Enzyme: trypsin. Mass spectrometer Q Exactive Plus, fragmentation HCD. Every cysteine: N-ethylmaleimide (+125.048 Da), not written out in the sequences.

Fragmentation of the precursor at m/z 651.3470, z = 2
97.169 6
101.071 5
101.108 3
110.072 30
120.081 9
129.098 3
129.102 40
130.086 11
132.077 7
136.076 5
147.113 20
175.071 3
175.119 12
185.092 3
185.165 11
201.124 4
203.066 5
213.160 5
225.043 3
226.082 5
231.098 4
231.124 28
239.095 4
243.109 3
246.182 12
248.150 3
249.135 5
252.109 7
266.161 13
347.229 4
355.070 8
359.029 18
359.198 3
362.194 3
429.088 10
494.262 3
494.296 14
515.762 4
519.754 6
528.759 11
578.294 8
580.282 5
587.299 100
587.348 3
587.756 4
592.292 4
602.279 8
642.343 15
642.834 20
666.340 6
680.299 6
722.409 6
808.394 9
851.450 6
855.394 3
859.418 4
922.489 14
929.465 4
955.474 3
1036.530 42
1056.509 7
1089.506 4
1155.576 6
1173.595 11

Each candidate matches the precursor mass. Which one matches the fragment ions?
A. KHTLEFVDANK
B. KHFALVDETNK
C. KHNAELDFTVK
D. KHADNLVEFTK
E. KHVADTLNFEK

Final answer: C, KHNAELDFTVK.

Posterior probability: 0.99
Labelled peaks: a1 at 101.108; immonium H at 110.072; immonium F at 120.081; y1-H2O at 129.102; y1-NH3 at 130.086; y1 at 147.113; internal TV at 201.124; y2 at 246.182; b2-H2O at 248.150; b2-NH3 at 249.135; internal HN at 252.109; b2 at 266.161; y3 at 347.229; b3-H2O at 362.194; y4 at 494.296; b9-H2O^2 at 519.754; b9^2 at 528.759; b10^2 at 578.294; b5 at 580.282; y10^2 at 587.299; y5-NH3 at 592.292; precursor-H2O^2 at 642.343; precursor-NH3^2 at 642.834; y6 at 722.409; b7 at 808.394; y7 at 851.450; y8 at 922.489; y9 at 1036.530; b9 at 1056.509; b10 at 1155.576; y10 at 1173.595